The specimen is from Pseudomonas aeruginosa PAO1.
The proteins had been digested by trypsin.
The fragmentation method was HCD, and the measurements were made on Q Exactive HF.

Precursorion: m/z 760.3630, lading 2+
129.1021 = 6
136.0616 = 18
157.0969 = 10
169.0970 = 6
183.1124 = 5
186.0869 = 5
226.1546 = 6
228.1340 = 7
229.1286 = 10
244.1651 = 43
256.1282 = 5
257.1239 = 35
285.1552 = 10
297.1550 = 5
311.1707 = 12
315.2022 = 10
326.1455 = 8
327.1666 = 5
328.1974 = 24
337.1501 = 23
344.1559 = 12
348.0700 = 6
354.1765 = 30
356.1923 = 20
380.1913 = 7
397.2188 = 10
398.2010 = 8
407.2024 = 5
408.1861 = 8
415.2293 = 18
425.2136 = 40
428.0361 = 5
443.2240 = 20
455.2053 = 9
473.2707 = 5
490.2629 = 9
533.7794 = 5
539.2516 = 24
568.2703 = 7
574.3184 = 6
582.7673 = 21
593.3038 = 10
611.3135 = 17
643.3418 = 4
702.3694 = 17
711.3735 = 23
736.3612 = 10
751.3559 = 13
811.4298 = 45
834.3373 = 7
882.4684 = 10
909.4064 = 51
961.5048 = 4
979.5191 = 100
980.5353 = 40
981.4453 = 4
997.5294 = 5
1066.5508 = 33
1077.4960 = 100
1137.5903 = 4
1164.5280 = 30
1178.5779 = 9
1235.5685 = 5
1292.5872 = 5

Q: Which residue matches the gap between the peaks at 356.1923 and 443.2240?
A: The gap amounts to 87.0317; the matching residue is serine (S) at residue mass 87.0320.

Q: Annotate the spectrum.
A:
244.1651,y2 +PK
315.2022,y3 +A
473.2707,y5 +SA
574.3184,y6 +T
909.4064,y9 +PAS[Phospho]
455.2053,y9^2+
1077.4960,y11 +PA
539.2516,y11^2+
1164.5280,y12 +S
582.7673,y12^2+
1235.5685,y13 +A
1292.5872,y14 +G
157.0969,b2 +VG
228.1340,b3 +A
285.1552,b4 +G
356.1923,b5 +A
443.2240,b6 +S
611.3135,b8 +PA
226.1546,y2-H2O
643.3418,y7-H3PO4
811.4298,y9-H3PO4
882.4684,y10-H3PO4
979.5191,y11-H3PO4
490.2629,y11-H3PO4^2+
1066.5508,y12-H3PO4
533.7794,y12-H3PO4^2+
1137.5903,y13-H3PO4
425.2136,b6-H2O
593.3038,b8-H2O
1178.5779,b15-H3PO4
129.1021,a2
328.1974,a5
415.2293,a6
711.3735,precursor-H3PO4^2+
751.3559,precursor-H2O^2+
169.0970,int. PA
186.0869,int. GAG
256.1282,int. ASP
257.1239,int. GAGA
327.1666,int. ASPA

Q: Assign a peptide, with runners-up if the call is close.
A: VGAGASPAPAS[Phospho]TSAAPK (fairly confident)

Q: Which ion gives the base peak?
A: m/z 979.5191 represents y11-H3PO4, namely the last 11 residues (PAPASTSAAPK), charge 1+ after loss of phosphoric acid.

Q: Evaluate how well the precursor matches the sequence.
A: Since the calculated m/z is 760.3612, the error works out to +2.3 ppm.

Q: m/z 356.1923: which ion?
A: m/z 356.1923 is assigned as b5, that is, the first 5 residues (VGAGA), charge 1+.

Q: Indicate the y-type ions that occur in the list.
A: y2, y3, y5, y6, y9, y11, y12, y13 and y14.